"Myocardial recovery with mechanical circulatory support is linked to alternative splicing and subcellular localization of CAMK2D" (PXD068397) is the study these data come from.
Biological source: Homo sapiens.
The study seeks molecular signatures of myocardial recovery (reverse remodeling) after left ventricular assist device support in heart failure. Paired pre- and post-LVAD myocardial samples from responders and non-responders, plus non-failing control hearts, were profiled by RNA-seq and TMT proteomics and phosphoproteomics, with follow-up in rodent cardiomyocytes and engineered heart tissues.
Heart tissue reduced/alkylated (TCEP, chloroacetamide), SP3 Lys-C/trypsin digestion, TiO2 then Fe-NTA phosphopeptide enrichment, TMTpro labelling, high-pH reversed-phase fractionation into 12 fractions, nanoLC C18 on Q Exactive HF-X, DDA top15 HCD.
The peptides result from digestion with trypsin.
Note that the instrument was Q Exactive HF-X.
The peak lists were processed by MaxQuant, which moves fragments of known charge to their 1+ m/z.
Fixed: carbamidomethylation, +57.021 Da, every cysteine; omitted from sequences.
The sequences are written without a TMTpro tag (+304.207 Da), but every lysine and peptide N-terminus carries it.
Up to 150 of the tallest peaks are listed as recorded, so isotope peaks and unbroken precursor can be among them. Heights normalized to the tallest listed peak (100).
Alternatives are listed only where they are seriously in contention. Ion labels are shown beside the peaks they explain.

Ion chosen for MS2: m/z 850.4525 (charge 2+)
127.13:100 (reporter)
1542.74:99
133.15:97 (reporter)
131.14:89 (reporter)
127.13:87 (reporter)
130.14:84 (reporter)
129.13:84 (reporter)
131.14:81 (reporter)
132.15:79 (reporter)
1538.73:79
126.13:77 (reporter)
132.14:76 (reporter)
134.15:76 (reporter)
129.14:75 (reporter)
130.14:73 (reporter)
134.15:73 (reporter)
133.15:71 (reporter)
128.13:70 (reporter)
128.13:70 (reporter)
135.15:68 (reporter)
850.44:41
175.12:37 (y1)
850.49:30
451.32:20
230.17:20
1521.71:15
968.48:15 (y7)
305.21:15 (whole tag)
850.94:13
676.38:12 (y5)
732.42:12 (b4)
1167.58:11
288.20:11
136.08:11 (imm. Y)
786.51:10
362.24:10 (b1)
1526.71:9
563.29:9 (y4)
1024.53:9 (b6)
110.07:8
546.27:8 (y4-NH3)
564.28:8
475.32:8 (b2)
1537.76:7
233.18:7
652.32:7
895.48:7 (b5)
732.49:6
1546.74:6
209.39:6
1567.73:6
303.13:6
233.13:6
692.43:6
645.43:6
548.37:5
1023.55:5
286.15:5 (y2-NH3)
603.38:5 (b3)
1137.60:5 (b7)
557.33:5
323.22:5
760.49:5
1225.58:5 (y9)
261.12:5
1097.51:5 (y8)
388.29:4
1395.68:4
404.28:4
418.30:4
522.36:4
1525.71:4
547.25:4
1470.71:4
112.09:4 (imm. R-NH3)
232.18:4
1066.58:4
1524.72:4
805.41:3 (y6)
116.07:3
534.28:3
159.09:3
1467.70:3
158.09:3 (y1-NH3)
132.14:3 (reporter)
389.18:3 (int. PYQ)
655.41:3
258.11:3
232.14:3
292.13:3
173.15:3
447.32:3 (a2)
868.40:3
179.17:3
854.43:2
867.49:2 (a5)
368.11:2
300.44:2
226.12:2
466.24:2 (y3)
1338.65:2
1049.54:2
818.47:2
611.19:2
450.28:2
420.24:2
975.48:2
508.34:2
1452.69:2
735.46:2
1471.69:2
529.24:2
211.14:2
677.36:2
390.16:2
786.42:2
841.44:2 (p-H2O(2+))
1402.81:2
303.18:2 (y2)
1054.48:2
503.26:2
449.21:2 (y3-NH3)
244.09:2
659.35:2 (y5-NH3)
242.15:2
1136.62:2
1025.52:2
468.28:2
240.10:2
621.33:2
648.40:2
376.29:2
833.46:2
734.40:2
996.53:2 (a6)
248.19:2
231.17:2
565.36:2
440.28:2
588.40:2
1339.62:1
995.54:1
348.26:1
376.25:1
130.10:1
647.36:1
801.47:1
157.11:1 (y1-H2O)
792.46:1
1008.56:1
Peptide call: GLQEYQ(deam)LPYQR
Estimated probability: 99%
Other candidates: none close
PTMs: deamidation on Q6
Molecular formula: C71[13C]7H119N17[15N]2O23
Theoretical neutral mass: 1698.8902 Da
Precursor error: +0.2 ppm
Matched intensity: 72%
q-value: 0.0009
From protein: Telethonin (TCAP, O15273)
Neutral mass: 1698.890 Da